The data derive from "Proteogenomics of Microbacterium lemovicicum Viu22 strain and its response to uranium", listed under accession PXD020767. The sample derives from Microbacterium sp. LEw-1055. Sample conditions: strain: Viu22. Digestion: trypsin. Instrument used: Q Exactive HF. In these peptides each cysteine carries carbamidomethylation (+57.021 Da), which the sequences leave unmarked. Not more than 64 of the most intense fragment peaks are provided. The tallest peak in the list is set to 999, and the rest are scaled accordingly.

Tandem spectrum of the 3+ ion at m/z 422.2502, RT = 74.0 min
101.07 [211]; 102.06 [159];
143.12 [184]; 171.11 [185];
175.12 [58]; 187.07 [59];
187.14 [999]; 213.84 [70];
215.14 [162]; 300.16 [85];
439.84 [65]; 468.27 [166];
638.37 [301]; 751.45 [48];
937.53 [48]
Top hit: TLLGEIGLGHVR, 99%
Molecular formula: C56H97N17O16 | Monoisotopic mass: 1263.7299 Da | Precursor mass error: -0.9 ppm | Precursor neutral mass: 1263.729 Da
Annotated peaks: imm. E 102.06, LG-CO internal 143.12, LG internal 171.11, y1 175.12, GE internal 187.07, a2 187.14, b2 215.14, LGE internal 300.16, y4 468.27, y6 638.37, y7 751.45, y9 937.53